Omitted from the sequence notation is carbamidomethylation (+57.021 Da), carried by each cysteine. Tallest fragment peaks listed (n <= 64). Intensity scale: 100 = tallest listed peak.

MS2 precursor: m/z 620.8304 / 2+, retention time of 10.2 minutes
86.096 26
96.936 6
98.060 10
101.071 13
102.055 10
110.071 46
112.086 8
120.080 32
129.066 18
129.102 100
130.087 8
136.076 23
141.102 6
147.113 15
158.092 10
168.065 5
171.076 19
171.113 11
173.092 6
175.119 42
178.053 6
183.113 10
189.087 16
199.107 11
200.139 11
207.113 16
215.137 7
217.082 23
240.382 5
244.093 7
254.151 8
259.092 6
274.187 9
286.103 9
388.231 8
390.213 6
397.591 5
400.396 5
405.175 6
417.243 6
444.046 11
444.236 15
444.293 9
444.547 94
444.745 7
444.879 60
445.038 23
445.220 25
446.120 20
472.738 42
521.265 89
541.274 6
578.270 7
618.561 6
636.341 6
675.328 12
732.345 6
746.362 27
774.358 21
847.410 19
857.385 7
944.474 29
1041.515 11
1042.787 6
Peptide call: AKPPTAEELER
Estimated probability: 0.99
PTMs: none; Elemental formula: C53H89N15O19; Monoisotopic mass: 1239.6459 Da; Mass error: +0.3 ppm; Share of listed intensity explained: 30%; Order not fixed by the main ion series: A1-K2, L9-E10
Ions assigned: {"86.096": "imm(L/I)", "102.055": "imm(E)", "112.086": "imm(R-NH3)", "158.092": "y1-NH3", "175.119": "y1", "183.113": "b2-NH3", "200.139": "b2", "417.243": "y3", "472.738": "y8 2+", "521.265": "y9 2+", "675.328": "y5", "746.362": "y6", "847.410": "y7", "944.474": "y8", "1041.515": "y9"}

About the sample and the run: The protein sample was treated with trypsin for digestion. Spectra were recorded on Q Exactive using HCD fragmentation.